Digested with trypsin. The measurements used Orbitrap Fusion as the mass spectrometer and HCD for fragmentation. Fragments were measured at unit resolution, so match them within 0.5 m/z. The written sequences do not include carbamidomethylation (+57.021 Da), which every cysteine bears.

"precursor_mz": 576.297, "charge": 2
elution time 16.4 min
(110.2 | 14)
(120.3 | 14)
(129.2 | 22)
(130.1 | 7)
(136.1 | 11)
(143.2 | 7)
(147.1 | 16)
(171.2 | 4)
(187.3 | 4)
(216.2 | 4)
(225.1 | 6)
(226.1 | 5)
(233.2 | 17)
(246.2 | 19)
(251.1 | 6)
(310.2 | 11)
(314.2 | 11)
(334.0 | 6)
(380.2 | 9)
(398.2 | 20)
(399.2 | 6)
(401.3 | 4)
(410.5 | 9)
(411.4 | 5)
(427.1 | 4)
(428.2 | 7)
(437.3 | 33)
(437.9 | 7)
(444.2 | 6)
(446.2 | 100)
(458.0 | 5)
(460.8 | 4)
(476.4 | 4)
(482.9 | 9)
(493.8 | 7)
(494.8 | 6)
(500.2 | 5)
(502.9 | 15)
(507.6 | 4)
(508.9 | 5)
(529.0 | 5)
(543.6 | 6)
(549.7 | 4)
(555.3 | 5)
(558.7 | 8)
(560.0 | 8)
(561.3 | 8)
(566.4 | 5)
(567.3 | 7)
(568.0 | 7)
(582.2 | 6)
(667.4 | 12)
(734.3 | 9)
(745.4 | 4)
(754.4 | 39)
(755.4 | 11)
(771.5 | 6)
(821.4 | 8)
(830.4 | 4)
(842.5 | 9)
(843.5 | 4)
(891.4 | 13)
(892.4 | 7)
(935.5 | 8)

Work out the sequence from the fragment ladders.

The neutral mass calculated from the precursor m/z 576.297 and charge 2+ is 1150.579 Da.

y-ion ladder, read starting at the C-terminus, from H2O plus a proton (19.018):
y1 147.1: +128.1 = K/Q
y2 310.2: +163.1 = Y
y 566.4: +256.2 = perhaps K/Q + K/Q
y 667.4: +101.0 = T
y 754.4: +87.0 = S
y 891.4: +137.0 = H
Subtracting the last y ion from MH+: 260.2 = possibly E + M, or F + L/I, or L/I + M(+15.99), or P + Y

b ions in order from the N-terminus, measured from a proton (1.007):
b 398.2: +397.2 = a gap of unknown composition
b 771.5: +373.3 = a gap of unknown composition
b 842.5: +71.0 = A
MH+ minus water minus the last b ion: 291.1 = possibly C(+57.02) + M, or K/Q + Y

Across the two ladders, b 771.5 to the complement of y 566.4: 185.3 = possibly A + N, or G + K/Q

What the steps support is [gap 260.2]HST[gap 185.3]AY(K/Q); they leave the rest open.

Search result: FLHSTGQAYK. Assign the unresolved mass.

260.2: FL, 260.152 by calculation
185.3: GQ, 185.080 by calculation
Calculated mass 1150.577 Da; observed 1150.579 Da.

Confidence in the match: 99%
Ion assignments: {"y1+": 147.1, "y2+": 310.2, "y5+": 566.4, "y6+": 667.4, "y7+": 754.4, "y8+": 891.4, "y8++": 446.2, "y9++": 502.9, "b3+": 398.2, "b7+": 771.5, "b8+": 842.5, "y1-H2O+": 129.2, "y8-H2O++": 437.3, "b3-H2O+": 380.2, "a2+": 233.2, "precursor-H2O++": 567.3, "immonium H": 110.2, "immonium Y": 136.1, "b3+ iso1": 399.2, "y7+ iso1": 755.4, "b8+ iso1": 843.5, "y8+ iso1": 892.4}